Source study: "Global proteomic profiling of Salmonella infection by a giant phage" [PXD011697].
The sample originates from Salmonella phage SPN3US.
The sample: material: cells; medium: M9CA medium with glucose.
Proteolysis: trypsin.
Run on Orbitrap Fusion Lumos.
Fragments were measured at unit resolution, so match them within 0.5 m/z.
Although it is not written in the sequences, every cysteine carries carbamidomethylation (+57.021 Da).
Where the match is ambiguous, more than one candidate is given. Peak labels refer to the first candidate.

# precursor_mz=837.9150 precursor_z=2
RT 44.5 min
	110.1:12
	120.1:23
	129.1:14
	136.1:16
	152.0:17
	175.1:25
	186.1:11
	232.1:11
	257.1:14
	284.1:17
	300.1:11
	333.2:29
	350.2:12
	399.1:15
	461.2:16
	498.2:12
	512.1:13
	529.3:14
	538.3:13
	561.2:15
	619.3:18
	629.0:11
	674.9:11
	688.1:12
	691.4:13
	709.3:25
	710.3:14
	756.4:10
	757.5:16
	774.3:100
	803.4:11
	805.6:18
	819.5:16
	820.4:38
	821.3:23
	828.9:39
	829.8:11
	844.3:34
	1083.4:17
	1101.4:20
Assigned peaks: 284.1 -> y2, 399.1 -> y3, 619.3 -> y5, 844.3 -> y7, 1101.4 -> y10, 333.2 -> b3, 461.2 -> b4, 129.1 -> y1-H2O, 828.9 -> precursor-H2O^2, 110.1 -> imm H, 136.1 -> imm Y
Peptide candidates:
  FGQQLGSLPQGYDHK, 0.99
Formula: C75H111N21O23
Theoretical neutral mass: 1673.8162 Da
Matched intensity: 30%
Bonds covered: 7 of 14